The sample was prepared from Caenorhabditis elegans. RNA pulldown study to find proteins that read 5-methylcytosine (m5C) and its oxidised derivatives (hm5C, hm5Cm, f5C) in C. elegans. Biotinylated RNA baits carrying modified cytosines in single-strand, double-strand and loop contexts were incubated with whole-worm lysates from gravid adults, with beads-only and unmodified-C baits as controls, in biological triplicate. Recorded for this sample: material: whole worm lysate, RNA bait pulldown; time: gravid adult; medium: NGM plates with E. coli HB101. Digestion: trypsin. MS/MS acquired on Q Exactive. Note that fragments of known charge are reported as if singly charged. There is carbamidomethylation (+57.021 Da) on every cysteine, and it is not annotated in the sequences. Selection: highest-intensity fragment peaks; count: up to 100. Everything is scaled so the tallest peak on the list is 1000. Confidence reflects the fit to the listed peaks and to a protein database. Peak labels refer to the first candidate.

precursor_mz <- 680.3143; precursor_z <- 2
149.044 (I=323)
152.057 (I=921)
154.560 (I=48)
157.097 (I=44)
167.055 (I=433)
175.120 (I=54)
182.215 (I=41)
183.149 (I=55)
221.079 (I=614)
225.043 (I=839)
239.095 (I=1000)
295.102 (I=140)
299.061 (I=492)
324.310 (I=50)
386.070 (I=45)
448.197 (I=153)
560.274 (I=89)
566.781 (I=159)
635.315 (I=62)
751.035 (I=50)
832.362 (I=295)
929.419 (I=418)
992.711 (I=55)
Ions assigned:
y2: 221.079
b3: 448.197
b7: 832.362
b8: 929.419
Possible identities:
- FYHPSEAPPISD | 0.85
- other | 0.15
Modified residues: none
Monoisotopic mass: 1358.6143 Da
Mass error: -0.2 ppm
Intensity explained: 23%
From protein: C3H1-type domain-containing protein (CELE_Y53G8AR.9, Q9N3F7)
Measured neutral mass: 1358.614 Da
Specificity: one end was not made by the enzyme
Order taken from the database: F1-H3, P4-A7, P9-I10, S11-D12